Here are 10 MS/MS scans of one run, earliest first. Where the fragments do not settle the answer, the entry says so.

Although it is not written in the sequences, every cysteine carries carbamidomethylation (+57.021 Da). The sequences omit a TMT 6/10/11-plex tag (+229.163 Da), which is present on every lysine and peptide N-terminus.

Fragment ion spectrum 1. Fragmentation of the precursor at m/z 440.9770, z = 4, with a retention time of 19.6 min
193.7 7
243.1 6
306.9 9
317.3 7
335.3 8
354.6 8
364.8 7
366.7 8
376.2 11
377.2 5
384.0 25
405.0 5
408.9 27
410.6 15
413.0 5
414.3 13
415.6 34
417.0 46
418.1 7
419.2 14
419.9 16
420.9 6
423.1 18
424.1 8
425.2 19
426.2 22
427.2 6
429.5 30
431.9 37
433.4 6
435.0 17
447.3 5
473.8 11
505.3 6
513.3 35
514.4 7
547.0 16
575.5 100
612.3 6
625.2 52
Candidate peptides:
1. SPVVGFDPHHHM(+15.99)R - 0.99
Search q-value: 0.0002
Protein match: Transducin-like enhancer protein 4 (TLE4, Q04727)
Position in protein: 419-431
Order taken from the database: P8-H10, H11-R13
What each peak is:
- b1+, 317.3
- y9+++, 384.0
- b6++, 408.9
- b2+, 414.3
- y6++, 415.6
- y10+++, 417.0
- b10+++, 435.0
- b3+, 513.3
- b3+ isotope, 514.4
- y8++, 547.0
- y9++, 575.5
- b4+, 612.3
- y10++, 625.2

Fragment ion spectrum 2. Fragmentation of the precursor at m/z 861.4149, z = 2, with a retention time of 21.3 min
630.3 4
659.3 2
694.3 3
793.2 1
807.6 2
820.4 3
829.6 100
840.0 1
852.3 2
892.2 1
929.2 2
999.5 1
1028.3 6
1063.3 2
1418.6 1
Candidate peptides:
1. TM(+15.99)TDVVGNPEEER - 0.90
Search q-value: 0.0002
Protein match: SWI/SNF-related matrix-associated actin-dependent regulator of chromatin subfamily D member 1 (SMARCD1, Q96GM5)
Position in protein: 465-477
Order taken from the database: T1-D4, G7-N8, P9-E11, E12-R13
What each peak is:
- b4+, 694.3
- b5+, 793.2
- b6+, 892.2
- y9+, 1028.3
- b8+, 1063.3
- b11+, 1418.6

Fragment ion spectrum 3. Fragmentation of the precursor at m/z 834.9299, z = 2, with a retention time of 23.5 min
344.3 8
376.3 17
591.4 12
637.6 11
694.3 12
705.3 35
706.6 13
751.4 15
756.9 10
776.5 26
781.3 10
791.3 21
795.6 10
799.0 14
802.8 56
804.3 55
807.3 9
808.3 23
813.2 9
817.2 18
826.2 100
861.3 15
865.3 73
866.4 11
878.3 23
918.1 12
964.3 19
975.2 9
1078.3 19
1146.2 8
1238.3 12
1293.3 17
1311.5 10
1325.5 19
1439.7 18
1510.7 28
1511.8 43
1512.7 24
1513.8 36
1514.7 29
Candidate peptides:
1. NSCNVGGGGGGFK - 0.99
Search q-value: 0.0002
Protein match: 7SK snRNA methylphosphate capping enzyme (MEPCE, Q7L2J0)
Position in protein: 151-163
Order taken from the database: none
What each peak is:
- b1+, 344.3
- y1+ or y6++, 376.3
- b3+, 591.4
- y5+, 694.3
- b4+, 705.3
- y6+, 751.4
- y7-NH3+, 791.3
- b5+, 804.3
- y7+, 808.3
- parent-H2O++, 826.2
- b6+, 861.3
- y8+, 865.3
- y8+ isotope, 866.4
- b7+, 918.1
- y9+, 964.3
- b8+, 975.2
- y10+, 1078.3
- b11+, 1146.2
- y11+, 1238.3
- b12+, 1293.3
- y12+, 1325.5

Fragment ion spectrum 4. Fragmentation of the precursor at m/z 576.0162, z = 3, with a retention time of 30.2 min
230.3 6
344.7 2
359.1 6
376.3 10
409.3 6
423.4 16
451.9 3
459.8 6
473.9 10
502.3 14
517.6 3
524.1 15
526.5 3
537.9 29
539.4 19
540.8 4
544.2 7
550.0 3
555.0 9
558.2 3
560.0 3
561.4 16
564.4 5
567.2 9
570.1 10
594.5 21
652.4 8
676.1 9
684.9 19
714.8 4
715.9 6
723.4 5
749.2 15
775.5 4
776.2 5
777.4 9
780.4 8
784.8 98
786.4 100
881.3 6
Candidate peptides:
1. EKETGALYK - 0.99
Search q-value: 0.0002
Protein match: UDP-glucose:glycoprotein glucosyltransferase 1 (UGGT1, Q9NYU2)
Position in protein: 1530-1538
Order taken from the database: K2-E3
What each peak is:
- y1+, 376.3
- b3++, 423.4
- b4++, 473.9
- b5++, 502.3
- b6++, 537.9
- y2+, 539.4
- parent-H2O+++, 570.1
- b7++, 594.5
- y3+, 652.4
- b8++, 676.1
- y8++, 684.9
- y4+, 723.4
- y5+, 780.4
- y6+, 881.3

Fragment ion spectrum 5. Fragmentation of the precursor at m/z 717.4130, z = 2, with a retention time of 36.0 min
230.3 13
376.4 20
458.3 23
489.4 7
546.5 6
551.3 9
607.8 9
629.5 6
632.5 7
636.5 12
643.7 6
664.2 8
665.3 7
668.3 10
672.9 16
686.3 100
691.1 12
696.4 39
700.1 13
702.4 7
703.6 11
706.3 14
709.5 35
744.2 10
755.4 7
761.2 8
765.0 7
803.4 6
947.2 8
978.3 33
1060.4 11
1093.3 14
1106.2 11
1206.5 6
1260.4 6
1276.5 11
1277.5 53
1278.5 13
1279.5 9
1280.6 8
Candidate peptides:
1. VCALEQQK - 0.75
2. AMQIQEQK - 0.15
What each peak is under the best match:
- y1+, 376.4
- b2+, 489.4
- y3+, 632.5
- y4+, 761.2

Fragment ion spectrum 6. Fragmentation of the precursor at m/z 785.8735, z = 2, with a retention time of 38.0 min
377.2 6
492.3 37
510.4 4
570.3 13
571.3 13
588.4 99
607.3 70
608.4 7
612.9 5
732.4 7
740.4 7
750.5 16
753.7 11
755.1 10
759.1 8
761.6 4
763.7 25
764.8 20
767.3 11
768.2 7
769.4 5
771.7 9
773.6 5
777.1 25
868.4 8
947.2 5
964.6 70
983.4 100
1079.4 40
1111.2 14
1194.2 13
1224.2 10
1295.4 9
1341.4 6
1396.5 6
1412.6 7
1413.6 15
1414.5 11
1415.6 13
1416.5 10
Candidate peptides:
1. FDDCTDQLATR - 0.99
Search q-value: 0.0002
Protein match: Probable ATP-dependent RNA helicase DHX35 (DHX35, Q9H5Z1)
Position in protein: 138-148
Order taken from the database: L8-A9
What each peak is:
- b1+, 377.2
- b2+, 492.3
- y5-H2O+, 570.3
- y5+, 588.4
- b3+, 607.3
- b3+ isotope, 608.4
- b4+, 767.3
- b4+ isotope, 768.2
- parent-H2O++, 777.1
- b5+, 868.4
- y8-NH3+, 947.2
- y8+, 964.6
- b6+, 983.4
- y9+, 1079.4
- b7+, 1111.2
- y10+, 1194.2
- b9+, 1295.4
- b10+, 1396.5

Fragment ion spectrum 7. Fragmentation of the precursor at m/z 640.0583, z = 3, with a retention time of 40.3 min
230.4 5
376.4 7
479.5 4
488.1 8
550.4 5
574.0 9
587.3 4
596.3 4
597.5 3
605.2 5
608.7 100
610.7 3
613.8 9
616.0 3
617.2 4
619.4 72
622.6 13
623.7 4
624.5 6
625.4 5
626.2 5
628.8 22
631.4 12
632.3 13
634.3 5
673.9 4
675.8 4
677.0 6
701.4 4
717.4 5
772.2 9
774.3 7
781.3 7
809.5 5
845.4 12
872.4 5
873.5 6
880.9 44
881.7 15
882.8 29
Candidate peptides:
1. AALSENEQLKK - 0.90
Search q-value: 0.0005
Protein match: Cyclic AMP-dependent transcription factor ATF-6 alpha (ATF6, P18850)
Position in protein: 340-350
Order taken from the database: N6-K10
What each peak is:
- y1+, 376.4
- y7++, 673.9
- b5+, 701.4
- y8++, 717.4
- b10++, 772.2
- y9++, 774.3
- y10++, 809.5

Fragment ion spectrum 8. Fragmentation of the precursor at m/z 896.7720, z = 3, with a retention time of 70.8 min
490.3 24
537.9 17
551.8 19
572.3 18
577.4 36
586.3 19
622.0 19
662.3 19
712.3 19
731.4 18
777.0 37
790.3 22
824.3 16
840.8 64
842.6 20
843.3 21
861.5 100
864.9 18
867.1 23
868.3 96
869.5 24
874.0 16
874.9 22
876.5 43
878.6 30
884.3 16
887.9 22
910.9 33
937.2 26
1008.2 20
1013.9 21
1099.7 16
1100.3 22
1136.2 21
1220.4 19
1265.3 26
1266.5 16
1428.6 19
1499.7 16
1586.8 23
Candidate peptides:
1. SLFPGHPHSAYEQAFQGDESVR - 0.99
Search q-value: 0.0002
Protein match: Prolow-density lipoprotein receptor-related protein 1 (LRP1, Q07954)
Position in protein: 3880-3901
Order taken from the database: S1-F3, P4-G5, P7-H8, G17-D18, E19-R22
What each peak is:
- y4+, 490.3
- b8++, 551.8
- b3+, 577.4
- y6+, 662.3
- b11++, 712.3
- b5+, 731.4
- b12++, 777.0
- y7+, 790.3
- b13++, 840.8
- b6+, 868.3
- b6+ isotope, 869.5
- b14++, 876.5
- y16++, 910.9
- y8+, 937.2
- y9+ or y18++, 1008.2
- b16++, 1013.9
- b18++, 1100.3
- y10+, 1136.2
- y11+, 1265.3
- y11+ isotope, 1266.5
- y12+, 1428.6
- y13+, 1499.7
- y14+, 1586.8

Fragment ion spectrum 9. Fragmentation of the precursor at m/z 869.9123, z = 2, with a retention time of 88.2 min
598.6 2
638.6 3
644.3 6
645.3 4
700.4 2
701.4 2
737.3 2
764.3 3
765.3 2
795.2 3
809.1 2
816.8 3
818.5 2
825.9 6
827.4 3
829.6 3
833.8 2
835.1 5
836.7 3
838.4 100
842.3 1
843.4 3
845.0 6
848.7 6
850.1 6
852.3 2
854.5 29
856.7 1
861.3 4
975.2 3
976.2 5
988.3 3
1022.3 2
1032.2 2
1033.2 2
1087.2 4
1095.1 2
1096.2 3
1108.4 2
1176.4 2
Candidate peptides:
1. WLDESDAEM(+15.99)ELR - 0.60
What each peak is:
- b3+, 644.3
- y6+, 764.3

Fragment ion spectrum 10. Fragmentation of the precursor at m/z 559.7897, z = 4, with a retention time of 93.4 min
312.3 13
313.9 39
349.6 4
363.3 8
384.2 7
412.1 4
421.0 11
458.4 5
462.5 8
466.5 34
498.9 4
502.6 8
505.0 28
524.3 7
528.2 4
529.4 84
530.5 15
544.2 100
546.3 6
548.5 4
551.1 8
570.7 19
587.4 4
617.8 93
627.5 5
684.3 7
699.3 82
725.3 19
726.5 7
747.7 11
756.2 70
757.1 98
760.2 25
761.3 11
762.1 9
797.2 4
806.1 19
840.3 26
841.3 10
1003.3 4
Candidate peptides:
1. LDAPVDYFYRPETQHR - 0.99
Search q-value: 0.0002
Protein match: General transcription factor 3C polypeptide 5 (GTF3C5, Q9Y5Q8)
Position in protein: 176-191
Order taken from the database: L1-D2, Y9-R10, P11-Q14, H15-R16
What each peak is:
- y2+, 312.3
- b4++, 313.9
- y6++, 384.2
- y9+++, 412.1
- b6++, 421.0
- b2+, 458.4
- y10+++, 466.5
- y11+++, 505.0
- y4-NH3+, 524.3
- b3+, 529.4
- b3+ isotope, 530.5
- y8++, 544.2
- y9++, 617.8
- y10++, 699.3
- b5+, 725.3
- b5+ isotope, 726.5
- y11++, 756.2
- y12++, 806.1
- b6+, 840.3
- b6+ isotope, 841.3

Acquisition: The sample is from Homo sapiens. Cells and islets lysed, FASP digestion, TMT 11-plex labelling, offline basic pH reversed-phase fractionation into 12 fractions; nanoLC (Accucore C18, 2.5 h gradient) on Orbitrap Fusion with multi-notch SPS-MS3 quantification. The sample: run type: fraction series; material: hiPSC-derived pancreatic endocrine cells and adult pancreatic islets (mixed in TMT pool); extract: basic pH reversed-phase peptide fraction. The proteins had been digested by trypsin. Spectra from Orbitrap Fusion, fragmentation method CID. Fragments were measured at unit resolution, so match them within 0.5 m/z.